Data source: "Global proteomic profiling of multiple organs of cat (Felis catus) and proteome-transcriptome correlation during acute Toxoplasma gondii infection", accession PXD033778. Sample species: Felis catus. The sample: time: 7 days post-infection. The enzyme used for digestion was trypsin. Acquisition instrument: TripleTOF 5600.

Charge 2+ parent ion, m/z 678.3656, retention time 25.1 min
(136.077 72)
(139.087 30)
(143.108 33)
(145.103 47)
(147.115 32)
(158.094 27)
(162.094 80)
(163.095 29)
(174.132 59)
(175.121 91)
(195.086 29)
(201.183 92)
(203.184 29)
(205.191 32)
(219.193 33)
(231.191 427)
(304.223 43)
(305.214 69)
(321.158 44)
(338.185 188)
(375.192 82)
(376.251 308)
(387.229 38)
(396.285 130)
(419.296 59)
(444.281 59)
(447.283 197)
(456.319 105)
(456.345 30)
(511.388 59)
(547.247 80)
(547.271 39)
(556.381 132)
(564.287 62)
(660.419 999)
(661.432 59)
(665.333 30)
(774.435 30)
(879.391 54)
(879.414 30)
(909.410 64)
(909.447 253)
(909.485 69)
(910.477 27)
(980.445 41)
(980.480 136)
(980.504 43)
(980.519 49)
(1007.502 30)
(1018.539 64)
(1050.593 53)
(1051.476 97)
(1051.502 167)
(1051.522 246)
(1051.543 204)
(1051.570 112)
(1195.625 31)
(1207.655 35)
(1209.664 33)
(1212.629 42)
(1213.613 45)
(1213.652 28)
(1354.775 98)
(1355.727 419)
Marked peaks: 175.121 is y(1) +R, 338.185 is y(2) +Y, 564.287 is y(4) +PE, 665.333 is y(5) +T, 909.447 is y(7) +PF, 980.480 is y(8) +A, 376.251 is b(1) +[+304.2054]-A, 447.283 is b(2) +A, 1018.539 is b(7), 158.094 is y(1)-NH3, 321.158 is y(2)-NH3, 547.247 is y(4)-NH3, 774.435 is b(5)-H2O, 419.296 is a(2), 1355.727 is parent, 136.077 is imm Y, 305.214 is intact tag
Ranked matches:
#1 [+304.2054]-AAPFTPEYR (high)
Modifications: an iTRAQ 8-plex tag on the N-terminus | Molecular formula: C56[13C]7H94N15[15N]O17 | Mass error: -1.6 ppm | Share of listed intensity explained: 33% | Backbone bonds with an ion: 6 of 8 | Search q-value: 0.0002 | Organism: Felis catus | Neutral mass: 1354.717 Da | Order taken from the database: P3-F4, P6-E7